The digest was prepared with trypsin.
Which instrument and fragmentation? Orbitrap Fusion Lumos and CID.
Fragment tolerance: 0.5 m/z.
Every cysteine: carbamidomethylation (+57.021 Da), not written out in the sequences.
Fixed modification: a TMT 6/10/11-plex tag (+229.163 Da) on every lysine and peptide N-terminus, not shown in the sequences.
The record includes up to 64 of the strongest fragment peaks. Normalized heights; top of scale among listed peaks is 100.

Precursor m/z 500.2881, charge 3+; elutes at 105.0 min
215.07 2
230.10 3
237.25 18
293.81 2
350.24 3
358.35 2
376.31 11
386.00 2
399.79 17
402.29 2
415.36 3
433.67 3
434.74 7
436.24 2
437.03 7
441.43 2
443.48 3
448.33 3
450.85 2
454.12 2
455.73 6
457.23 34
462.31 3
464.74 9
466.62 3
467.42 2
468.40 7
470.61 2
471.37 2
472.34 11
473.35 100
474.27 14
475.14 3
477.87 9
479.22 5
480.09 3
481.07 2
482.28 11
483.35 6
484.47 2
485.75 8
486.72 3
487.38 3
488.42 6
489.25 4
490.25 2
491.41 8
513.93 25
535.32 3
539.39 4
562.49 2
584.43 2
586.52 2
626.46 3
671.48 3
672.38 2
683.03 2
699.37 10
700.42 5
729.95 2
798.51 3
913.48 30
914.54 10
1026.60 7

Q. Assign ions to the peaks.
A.
* 376.31 = y1
* 473.35 = y2
* 586.52 = y3
* 699.37 = b5
* 350.24 = b5^2
* 798.51 = b6
* 399.79 = b6^2
* 913.48 = b7
* 457.23 = b7^2
* 237.25 = y2^2 or b3^2
* 513.93 = b8^2 or y7^2
* 474.27 = y2+i
* 700.42 = b5+i
* 914.54 = b7+i

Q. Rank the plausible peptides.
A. GEGPEVDIPK
Est. probability: 99%

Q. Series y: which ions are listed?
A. y1, y2 and y3.

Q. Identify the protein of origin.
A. AHNAK nucleoprotein (Ahnak, E9Q616), residues 1520 to 1529.

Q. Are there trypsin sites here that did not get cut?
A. There are none.